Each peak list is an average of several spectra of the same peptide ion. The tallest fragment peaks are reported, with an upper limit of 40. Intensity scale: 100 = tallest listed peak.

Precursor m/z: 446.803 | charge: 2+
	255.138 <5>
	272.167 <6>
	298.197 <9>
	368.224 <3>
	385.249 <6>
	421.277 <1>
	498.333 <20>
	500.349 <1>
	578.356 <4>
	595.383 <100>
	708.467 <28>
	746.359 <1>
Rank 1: AILPLLPR, high, 99%
Elemental formula: C43H77N11O9
Calculated monoisotopic mass: 891.5906 Da
Matched intensity: 99%
Order not shown by the fragments: A1-I2, P7-R8
Ions assigned: 272.167 -> y2, 385.249 -> y3, 498.333 -> y4, 595.383 -> y5, 298.197 -> y5^2, 708.467 -> y6, 255.138 -> y2-NH3, 368.224 -> y3-NH3, 578.356 -> y5-NH3, 421.277 -> PLLP internal

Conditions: In terms of species, the sample is from Zea mays. The spectra were recorded with CID fragmentation.